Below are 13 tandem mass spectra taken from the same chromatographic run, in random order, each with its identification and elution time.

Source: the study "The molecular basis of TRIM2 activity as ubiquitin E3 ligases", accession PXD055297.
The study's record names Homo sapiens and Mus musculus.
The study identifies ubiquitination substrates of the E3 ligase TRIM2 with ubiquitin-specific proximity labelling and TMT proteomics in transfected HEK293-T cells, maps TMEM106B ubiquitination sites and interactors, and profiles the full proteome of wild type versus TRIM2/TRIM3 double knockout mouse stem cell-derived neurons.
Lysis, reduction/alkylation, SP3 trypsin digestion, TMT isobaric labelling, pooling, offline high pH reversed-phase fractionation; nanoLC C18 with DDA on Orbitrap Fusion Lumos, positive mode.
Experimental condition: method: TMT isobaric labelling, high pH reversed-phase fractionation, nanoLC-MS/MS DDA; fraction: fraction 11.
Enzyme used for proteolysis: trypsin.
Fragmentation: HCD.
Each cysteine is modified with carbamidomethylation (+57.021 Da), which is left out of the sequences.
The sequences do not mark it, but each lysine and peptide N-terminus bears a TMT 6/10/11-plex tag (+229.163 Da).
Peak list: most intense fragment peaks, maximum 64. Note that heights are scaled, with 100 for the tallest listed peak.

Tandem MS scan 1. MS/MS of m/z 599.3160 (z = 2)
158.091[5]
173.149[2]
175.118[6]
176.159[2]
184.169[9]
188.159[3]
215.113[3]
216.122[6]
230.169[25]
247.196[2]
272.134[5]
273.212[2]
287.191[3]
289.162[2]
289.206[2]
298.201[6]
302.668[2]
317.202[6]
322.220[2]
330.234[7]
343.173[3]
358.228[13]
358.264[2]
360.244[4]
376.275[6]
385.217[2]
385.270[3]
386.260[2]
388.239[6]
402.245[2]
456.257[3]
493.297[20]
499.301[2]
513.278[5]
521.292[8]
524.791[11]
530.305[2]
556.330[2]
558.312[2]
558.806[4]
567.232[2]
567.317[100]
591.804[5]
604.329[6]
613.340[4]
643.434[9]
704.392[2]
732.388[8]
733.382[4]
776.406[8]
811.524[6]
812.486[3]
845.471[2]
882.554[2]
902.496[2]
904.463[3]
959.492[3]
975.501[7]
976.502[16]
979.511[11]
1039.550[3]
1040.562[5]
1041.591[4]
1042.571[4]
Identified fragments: 158.091 [y(1)-NH3] | 175.118 [y(1)] | 215.113 [y(2)-NH3] | 230.169 [cleaved tag] | 272.134 [y(3)-NH3] | 289.162 [y(3)] | 330.234 [a(1)] | 358.228 [b(1)] | 385.217 [y(4)-NH3] | 402.245 [y(4)] | 493.297 [a(2)] | 513.278 [y(5)-NH3] | 521.292 [b(2)] | 530.305 [y(5)] | 567.317 [precursor-CH4SO(2+)] | 604.329 [b(3)-CH4SO] | 613.340 [y(6)-CH4SO] | 732.388 [b(4)-CH4SO] | 776.406 [y(7)-CH4SO] | 845.471 [b(5)-CH4SO] | 902.496 [b(6)-CH4SO]
Best match: QYM[+15.9949]QLGGR
Conf.: 99%
Retention time: 23.2 min

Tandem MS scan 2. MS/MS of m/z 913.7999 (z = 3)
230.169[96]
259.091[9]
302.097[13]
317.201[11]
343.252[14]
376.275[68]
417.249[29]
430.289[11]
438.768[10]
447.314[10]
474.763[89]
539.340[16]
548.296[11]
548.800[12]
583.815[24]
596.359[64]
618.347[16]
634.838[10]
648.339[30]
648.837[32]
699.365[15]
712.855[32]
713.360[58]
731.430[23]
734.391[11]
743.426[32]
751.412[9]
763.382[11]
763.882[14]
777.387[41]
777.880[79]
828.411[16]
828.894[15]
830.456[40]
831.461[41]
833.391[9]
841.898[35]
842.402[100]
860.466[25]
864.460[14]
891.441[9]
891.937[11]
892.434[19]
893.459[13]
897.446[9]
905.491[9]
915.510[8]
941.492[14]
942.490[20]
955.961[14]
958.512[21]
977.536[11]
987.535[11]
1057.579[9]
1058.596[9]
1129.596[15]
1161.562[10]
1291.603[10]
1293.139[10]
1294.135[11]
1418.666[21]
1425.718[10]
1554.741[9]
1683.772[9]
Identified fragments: 230.169 [cleaved tag] | 376.275 [y(1)] | 417.249 [b(3)(2+)] | 474.763 [b(4)(2+)] | 539.340 [y(2)] | 548.296 [b(5)(2+)] | 548.800 [b(5)(2+) iso1] | 583.815 [b(6)(2+)] | 596.359 [y(3)] | 648.339 [b(7)(2+)] | 648.837 [b(7)(2+) iso1] | 712.855 [b(8)(2+)] | 743.426 [y(4)] | 777.387 [b(9)(2+)] | 830.456 [y(5)] | 831.461 [y(5) iso1] | 833.391 [b(10)-NH3(2+)] | 841.898 [b(10)(2+)] | 891.441 [b(11)(2+)] | 891.937 [b(11)(2+) iso1] | 892.434 [b(11)(2+) iso2] | 941.492 [y(6)-NH3] | 958.512 [y(6)] | 1057.579 [y(7)]
Best match: MKDDFAEEEEVQSFGYK
Conf.: 99%
Retention time: 69.5 min

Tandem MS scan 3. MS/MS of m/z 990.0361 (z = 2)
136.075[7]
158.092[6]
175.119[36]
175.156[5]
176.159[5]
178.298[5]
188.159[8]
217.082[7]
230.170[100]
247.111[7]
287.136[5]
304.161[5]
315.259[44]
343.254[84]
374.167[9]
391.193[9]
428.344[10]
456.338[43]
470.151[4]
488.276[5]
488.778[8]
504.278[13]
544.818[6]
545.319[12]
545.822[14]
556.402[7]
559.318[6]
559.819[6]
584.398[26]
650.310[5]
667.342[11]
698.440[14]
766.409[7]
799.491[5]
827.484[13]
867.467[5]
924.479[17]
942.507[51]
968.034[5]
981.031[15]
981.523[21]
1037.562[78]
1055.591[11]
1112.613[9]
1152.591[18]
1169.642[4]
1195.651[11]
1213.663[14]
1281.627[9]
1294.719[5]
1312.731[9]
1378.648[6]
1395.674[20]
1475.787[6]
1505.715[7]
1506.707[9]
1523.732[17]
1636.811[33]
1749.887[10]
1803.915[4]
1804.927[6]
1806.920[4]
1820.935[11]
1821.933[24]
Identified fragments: 136.075 [immonium Y] | 158.092 [y(1)-NH3] | 175.119 [y(1)] | 217.082 [int(SE)] | 230.170 [cleaved tag] | 287.136 [y(2)-NH3] | 304.161 [y(2)] | 315.259 [a(1)] | 343.254 [b(1)] | 374.167 [y(3)-NH3] | 391.193 [y(3)] | 428.344 [a(2)] | 456.338 [b(2)] | 504.278 [y(4)] | 556.402 [a(3)] | 584.398 [b(3)] | 650.310 [y(5)-NH3] | 667.342 [y(5)] | 698.440 [b(4)] | 766.409 [y(6)] | 799.491 [a(5)] | 827.484 [b(5)] | 924.479 [y(8)] | 942.507 [b(6)] | 981.031 [precursor-H2O(2+)] | 981.523 [precursor-NH3(2+)] | 1037.562 [y(9)] | 1055.591 [b(7)] | 1112.613 [b(8)] | 1152.591 [y(10)] | 1195.651 [b(9)-H2O] | 1213.663 [b(9)] | 1281.627 [y(11)] | 1294.719 [b(10)-H2O] | 1312.731 [b(10)] | 1378.648 [y(12)-NH3] | 1395.674 [y(12)] | 1475.787 [b(11)] | 1505.715 [y(13)-H2O] | 1506.707 [y(13)-NH3] | 1523.732 [y(13)] | 1636.811 [y(14)]
Best match: LLQNEDLGTVYLSER
Conf.: 99%
Retention time: 76.0 min

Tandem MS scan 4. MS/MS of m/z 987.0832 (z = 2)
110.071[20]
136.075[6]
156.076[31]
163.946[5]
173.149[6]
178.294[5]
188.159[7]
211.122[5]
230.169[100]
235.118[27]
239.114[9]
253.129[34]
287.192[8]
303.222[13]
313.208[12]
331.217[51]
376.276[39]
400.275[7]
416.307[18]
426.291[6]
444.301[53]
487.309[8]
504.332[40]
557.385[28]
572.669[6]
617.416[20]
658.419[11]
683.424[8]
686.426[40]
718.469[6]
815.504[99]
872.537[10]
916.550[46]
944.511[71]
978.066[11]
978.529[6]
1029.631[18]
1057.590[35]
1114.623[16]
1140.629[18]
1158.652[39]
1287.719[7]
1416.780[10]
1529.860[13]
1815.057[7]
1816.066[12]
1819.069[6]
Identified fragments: 230.169 [cleaved tag] | 303.222 [a(1)] | 331.217 [b(1)] | 376.276 [y(1)] | 416.307 [a(2)] | 426.291 [b(2)-H2O] | 444.301 [b(2)] | 487.309 [y(2)-NH3] | 504.332 [y(2)] | 557.385 [b(3)] | 617.416 [y(3)] | 686.426 [b(4)] | 718.469 [y(4)] | 815.504 [y(5)] | 916.550 [y(6)] | 944.511 [b(6)] | 978.066 [precursor-H2O(2+)] | 1029.631 [y(7)] | 1057.590 [b(7)] | 1140.629 [b(8)-H2O] | 1158.652 [b(8)] | 1287.719 [y(9)] | 1416.780 [y(10)] | 1529.860 [y(11)]
Best match: TILEEEITPTIQK
Conf.: 99%
Retention time: 74.4 min

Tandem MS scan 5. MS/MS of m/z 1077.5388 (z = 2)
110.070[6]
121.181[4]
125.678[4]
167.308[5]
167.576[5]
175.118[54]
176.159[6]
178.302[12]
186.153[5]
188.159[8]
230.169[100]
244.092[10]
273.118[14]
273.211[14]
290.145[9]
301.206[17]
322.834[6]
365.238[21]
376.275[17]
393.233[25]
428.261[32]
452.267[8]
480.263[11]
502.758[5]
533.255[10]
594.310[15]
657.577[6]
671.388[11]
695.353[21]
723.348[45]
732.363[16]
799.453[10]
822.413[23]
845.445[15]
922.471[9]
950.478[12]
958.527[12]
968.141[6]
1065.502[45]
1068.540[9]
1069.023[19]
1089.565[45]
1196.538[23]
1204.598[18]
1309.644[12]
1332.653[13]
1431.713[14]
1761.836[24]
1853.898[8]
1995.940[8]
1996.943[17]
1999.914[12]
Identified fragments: 175.118 [y(1)] | 230.169 [cleaved tag] | 244.092 [int(NE)] | 273.118 [y(2)-NH3] | 290.145 [y(2)] | 365.238 [a(1)] | 393.233 [b(1)] | 452.267 [a(2)] | 480.263 [b(2)] | 594.310 [b(3)] | 695.353 [a(4)] | 723.348 [b(4)] | 732.363 [y(7)] | 822.413 [b(5)] | 845.445 [y(8)] | 950.478 [b(6)] | 958.527 [y(9)] | 1065.502 [b(7)] | 1068.540 [precursor-H2O(2+)] | 1069.023 [precursor-NH3(2+)] | 1089.565 [y(10)] | 1196.538 [b(8)] | 1204.598 [y(11)] | 1309.644 [b(9)] | 1332.653 [y(12)] | 1431.713 [y(13)] | 1761.836 [y(16)]
Best match: YSNEVQDMILSNAVADR
Conf.: 99%
Retention time: 78.9 min

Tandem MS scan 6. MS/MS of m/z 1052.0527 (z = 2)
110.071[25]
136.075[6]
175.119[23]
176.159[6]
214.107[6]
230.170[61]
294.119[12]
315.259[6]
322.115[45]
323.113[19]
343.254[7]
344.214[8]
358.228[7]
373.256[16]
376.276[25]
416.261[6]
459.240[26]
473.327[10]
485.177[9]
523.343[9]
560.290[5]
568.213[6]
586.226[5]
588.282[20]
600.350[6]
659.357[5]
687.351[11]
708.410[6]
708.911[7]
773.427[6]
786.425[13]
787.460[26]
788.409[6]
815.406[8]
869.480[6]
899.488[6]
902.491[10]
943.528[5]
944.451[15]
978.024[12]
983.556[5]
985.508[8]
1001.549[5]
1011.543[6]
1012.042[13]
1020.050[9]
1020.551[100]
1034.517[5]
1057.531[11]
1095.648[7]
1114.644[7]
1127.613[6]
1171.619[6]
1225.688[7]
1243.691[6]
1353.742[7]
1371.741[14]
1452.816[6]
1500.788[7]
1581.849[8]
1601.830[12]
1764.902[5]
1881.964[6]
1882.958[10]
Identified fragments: 175.119 [y(1)] | 230.170 [cleaved tag] | 344.214 [b(1)] | 416.261 [y(3)] | 459.240 [b(2)] | 560.290 [a(3)] | 588.282 [b(3)] | 659.357 [a(4)] | 687.351 [b(4)] | 815.406 [b(5)] | 869.480 [y(7)-CH4SO] | 944.451 [b(6)] | 1020.050 [precursor-CH4SO(2+)] | 1057.531 [b(7)] | 1095.648 [y(9)-CH4SO]
Best match: NDEVQELLM[+15.9949]QLEIQR
Conf.: 99%
Retention time: 87.2 min

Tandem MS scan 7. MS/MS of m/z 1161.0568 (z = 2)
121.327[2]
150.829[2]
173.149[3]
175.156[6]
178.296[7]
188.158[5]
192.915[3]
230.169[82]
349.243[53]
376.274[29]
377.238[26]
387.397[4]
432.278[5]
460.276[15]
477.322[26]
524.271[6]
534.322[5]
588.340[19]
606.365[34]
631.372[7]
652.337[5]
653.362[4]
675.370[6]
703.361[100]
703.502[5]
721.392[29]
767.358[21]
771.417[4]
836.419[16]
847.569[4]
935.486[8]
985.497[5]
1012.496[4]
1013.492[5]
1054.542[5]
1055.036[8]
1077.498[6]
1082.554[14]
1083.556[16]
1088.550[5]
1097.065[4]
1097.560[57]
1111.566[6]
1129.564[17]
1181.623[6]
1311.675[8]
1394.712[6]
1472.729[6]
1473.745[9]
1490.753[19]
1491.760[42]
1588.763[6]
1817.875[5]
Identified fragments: 230.169 [cleaved tag] | 349.243 [a(1)] | 376.274 [y(1)] | 377.238 [b(1)] | 460.276 [b(2)-CH4SO] | 477.322 [y(2)] | 524.271 [b(2)] | 606.365 [y(3)] | 652.337 [b(3)] | 703.361 [b(4)-CH4SO] | 721.392 [y(4)] | 767.358 [b(4)] | 836.419 [y(5)] | 935.486 [y(6)] | 1082.554 [y(7)] | 1083.556 [y(7) iso1] | 1181.623 [y(8)] | 1490.753 [y(11)-CH4SO]
Best match: FM[+15.9949]QDPM[+15.9949]EVFVDDETK
Conf.: 99%
Retention time: 65.7 min

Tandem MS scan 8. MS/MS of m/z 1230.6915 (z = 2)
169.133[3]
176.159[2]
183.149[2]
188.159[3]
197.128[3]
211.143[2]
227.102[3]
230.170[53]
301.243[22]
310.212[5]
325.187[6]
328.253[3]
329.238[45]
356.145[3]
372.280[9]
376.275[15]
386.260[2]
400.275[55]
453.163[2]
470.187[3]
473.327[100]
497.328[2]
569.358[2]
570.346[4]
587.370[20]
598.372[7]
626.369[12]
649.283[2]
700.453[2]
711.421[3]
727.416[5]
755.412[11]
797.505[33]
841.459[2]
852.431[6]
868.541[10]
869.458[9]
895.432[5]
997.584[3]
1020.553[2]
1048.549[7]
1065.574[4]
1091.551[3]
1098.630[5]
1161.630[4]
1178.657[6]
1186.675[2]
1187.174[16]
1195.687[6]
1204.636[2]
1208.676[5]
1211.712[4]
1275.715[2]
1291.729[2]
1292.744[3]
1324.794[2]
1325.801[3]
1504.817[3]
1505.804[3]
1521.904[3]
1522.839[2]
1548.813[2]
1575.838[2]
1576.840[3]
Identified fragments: 183.149 [int(PL-CO)] | 211.143 [int(PL)] | 227.102 [int(PE)] | 230.170 [cleaved tag] | 301.243 [a(1)] | 325.187 [int(PLN)] | 329.238 [b(1)] | 356.145 [int(PEE)] | 372.280 [a(2)] | 376.275 [y(1)] | 400.275 [b(2)] | 473.327 [y(2)] | 497.328 [b(3)] | 569.358 [y(3)-H2O] | 570.346 [y(3)-NH3] | 587.370 [y(3)] | 598.372 [a(4)] | 626.369 [b(4)] | 700.453 [y(4)] | 727.416 [y(11)-H2O(2+)] | 755.412 [b(5)] | 797.505 [y(5)] | 868.541 [y(6)] | 997.584 [y(7)] | 1098.630 [y(8)] | 1211.712 [y(9)] | 1324.794 [y(10)] | 1325.801 [y(10) iso1]
Best match: VAPEEHPM[+15.9949]LLTEAPLNPK
Conf.: 90%
Retention time: 85.1 min

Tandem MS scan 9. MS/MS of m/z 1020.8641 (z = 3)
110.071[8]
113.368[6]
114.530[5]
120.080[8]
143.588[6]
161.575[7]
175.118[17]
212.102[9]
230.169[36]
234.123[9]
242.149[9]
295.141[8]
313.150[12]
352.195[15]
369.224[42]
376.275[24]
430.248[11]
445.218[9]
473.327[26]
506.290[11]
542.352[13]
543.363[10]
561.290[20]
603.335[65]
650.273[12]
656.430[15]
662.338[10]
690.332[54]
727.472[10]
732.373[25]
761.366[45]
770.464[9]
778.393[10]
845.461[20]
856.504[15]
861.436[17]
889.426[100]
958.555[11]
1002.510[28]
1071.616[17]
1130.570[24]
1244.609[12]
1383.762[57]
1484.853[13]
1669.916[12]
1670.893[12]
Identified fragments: 110.071 [immonium H] | 120.080 [immonium F] | 175.118 [y(1)] | 230.169 [cleaved tag] | 242.149 [int(QI)] | 295.141 [int(PSQ-H2O)] | 313.150 [int(PSQ)] | 352.195 [y(3)-NH3] | 369.224 [y(3)] | 430.248 [b(2)] | 561.290 [b(3)] | 603.335 [y(5)] | 662.338 [a(4)] | 690.332 [b(4)] | 732.373 [y(6)] | 761.366 [b(5)] | 845.461 [y(7)] | 861.436 [a(6)] | 889.426 [b(6)] | 958.555 [y(8)] | 1002.510 [b(7)] | 1071.616 [y(9)] | 1130.570 [b(8)] | 1244.609 [b(9)] | 1383.762 [y(12)] | 1669.916 [y(15)]
Best match: EAMEAQIQNFGQTPSQLLIEPHPPR
Conf.: 99%
Retention time: 80.2 min

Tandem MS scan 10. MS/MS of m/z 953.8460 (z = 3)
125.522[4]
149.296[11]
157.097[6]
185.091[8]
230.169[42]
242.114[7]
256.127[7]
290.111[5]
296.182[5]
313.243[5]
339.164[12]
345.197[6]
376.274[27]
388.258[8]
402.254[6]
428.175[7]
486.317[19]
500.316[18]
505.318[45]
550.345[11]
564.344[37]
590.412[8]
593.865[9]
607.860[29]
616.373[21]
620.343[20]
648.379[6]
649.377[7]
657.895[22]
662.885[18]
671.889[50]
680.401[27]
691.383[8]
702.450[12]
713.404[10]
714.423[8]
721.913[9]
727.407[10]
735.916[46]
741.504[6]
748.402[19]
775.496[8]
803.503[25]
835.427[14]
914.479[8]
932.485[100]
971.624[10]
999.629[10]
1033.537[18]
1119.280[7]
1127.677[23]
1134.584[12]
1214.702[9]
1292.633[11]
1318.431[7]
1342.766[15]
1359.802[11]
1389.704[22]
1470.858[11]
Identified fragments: 157.097 [int(PS-CO)] | 185.091 [int(PS)] | 230.169 [cleaved tag] | 242.114 [int(PSG)] | 256.127 [int(PSA)] | 345.197 [b(1)] | 376.274 [y(1)] | 402.254 [b(3)(2+)] | 428.175 [int(PSGAD)] | 500.316 [b(5)(2+)] | 505.318 [y(2)] | 564.344 [b(6)(2+)] | 607.860 [b(7)(2+)] | 620.343 [y(3)] | 662.885 [b(8)-H2O(2+)] | 671.889 [b(8)(2+)] | 691.383 [y(4)] | 702.450 [b(2)] | 727.407 [b(9)-NH3(2+)] | 735.916 [b(9)(2+)] | 748.402 [y(5)] | 775.496 [a(3)] | 803.503 [b(3)] | 835.427 [y(6)] | 914.479 [y(7)-H2O] | 932.485 [y(7)] | 971.624 [a(5)] | 999.629 [b(5)] | 1033.537 [y(8)] | 1127.677 [b(6)] | 1134.584 [y(9)] | 1214.702 [b(7)] | 1292.633 [y(11)] | 1342.766 [b(8)] | 1389.704 [y(12)]
Best match: DKTPVQSQQPSATTPSGADEK
Conf.: 99%
Retention time: 31.0 min

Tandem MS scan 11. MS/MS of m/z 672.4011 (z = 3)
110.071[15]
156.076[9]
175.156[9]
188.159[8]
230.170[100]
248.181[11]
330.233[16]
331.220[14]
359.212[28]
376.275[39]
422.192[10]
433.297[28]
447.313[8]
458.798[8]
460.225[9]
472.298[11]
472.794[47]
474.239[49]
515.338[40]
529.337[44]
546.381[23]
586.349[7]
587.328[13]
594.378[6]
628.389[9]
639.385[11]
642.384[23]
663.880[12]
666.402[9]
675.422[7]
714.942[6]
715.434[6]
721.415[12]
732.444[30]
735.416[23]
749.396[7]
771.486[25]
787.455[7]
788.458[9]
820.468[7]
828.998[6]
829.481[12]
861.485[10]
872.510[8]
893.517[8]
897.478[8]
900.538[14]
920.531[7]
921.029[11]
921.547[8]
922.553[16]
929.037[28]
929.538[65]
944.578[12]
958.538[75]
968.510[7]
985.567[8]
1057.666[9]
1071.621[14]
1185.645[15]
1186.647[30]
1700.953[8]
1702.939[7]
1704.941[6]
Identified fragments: 230.170 [cleaved tag] | 331.220 [a(1)] | 359.212 [b(1)] | 376.275 [y(1)] | 433.297 [y(2)] | 472.794 [b(4)(2+)] | 474.239 [b(2)] | 529.337 [b(5)(2+)] | 546.381 [y(3)] | 587.328 [b(3)] | 642.384 [b(7)(2+)] | 666.402 [precursor-H2O(3+)] | 675.422 [y(4)] | 714.942 [y(9)(2+)] | 732.444 [y(5)] | 735.416 [b(9)(2+)] | 771.486 [y(10)(2+)] | 820.468 [b(11)(2+)] | 828.998 [y(11)(2+)] | 861.485 [y(6)] | 944.578 [b(4)] | 958.538 [y(7)] | 1057.666 [b(5)] | 1071.621 [y(8)]
Best match: EDLKLPEGELGK
Conf.: 90%
Retention time: 61.2 min

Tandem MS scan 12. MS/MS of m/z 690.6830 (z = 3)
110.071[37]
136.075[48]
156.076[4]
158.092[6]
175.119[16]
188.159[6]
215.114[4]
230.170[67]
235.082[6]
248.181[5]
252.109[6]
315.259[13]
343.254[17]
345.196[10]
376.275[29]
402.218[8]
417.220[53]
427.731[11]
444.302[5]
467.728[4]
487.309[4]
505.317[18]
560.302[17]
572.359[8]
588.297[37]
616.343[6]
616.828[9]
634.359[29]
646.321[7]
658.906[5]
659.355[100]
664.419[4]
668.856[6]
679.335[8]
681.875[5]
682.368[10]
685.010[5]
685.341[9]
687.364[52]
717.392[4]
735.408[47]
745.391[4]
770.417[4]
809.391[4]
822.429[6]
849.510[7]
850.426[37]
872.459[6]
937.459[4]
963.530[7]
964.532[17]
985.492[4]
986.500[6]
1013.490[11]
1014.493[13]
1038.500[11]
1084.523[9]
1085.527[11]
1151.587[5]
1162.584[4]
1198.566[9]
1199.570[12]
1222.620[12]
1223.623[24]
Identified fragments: 110.071 [immonium H] | 136.075 [immonium Y] | 230.170 [cleaved tag] | 252.109 [int(NH)] | 345.196 [b(1)] | 376.275 [y(1)] | 402.218 [b(2)] | 427.731 [y(5)-H2O(2+)] | 487.309 [y(2)-H2O] | 505.317 [y(2)] | 560.302 [a(3)] | 588.297 [b(3)] | 616.343 [y(3)-H2O] | 634.359 [y(3)] | 685.010 [precursor-NH3(3+)] | 685.341 [precursor-NH3(3+) iso1] | 687.364 [b(4)] | 717.392 [y(4)-H2O] | 735.408 [y(4)] | 822.429 [a(5)] | 850.426 [b(5)] | 872.459 [y(5)] | 985.492 [a(6)] | 986.500 [y(6)] | 1013.490 [b(6)] | 1014.493 [b(6) iso1] | 1084.523 [b(7)] | 1085.527 [b(7) iso1] | 1198.566 [b(8)] | 1199.570 [b(8) iso1]
Best match: DGWVYYANHTEEK
Conf.: 99%
Retention time: 52.1 min

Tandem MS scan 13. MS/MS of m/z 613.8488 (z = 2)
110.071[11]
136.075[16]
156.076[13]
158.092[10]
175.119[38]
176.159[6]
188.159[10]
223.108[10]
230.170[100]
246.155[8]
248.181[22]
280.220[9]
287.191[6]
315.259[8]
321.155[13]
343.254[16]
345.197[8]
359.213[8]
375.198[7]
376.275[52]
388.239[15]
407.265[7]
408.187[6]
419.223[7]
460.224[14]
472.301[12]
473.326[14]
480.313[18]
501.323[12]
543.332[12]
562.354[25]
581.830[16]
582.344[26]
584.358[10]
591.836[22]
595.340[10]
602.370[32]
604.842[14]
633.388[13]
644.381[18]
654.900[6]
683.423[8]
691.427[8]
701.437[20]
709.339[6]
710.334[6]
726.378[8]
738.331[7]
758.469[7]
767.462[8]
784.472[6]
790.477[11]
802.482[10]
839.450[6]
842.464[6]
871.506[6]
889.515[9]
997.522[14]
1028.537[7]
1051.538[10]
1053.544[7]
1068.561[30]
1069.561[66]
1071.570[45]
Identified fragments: 136.075 [immonium Y] | 158.092 [y(1)-NH3] | 175.119 [y(1)] | 230.170 [cleaved tag] | 287.191 [b(1)] | 321.155 [y(2)-NH3] | 388.239 [b(2)] | 408.187 [y(3)-NH3] | 473.326 [a(3)] | 501.323 [b(3)] | 584.358 [b(4)-H2O] | 602.370 [b(4)] | 604.842 [precursor-H2O(2+)] | 683.423 [b(5)-H2O] | 701.437 [b(5)] | 726.378 [y(6)] | 784.472 [b(6)-H2O] | 802.482 [b(6)] | 871.506 [b(7)-H2O] | 889.515 [b(7)]
Best match: GTLTVTSYR
Conf.: 99%
Retention time: 39.3 min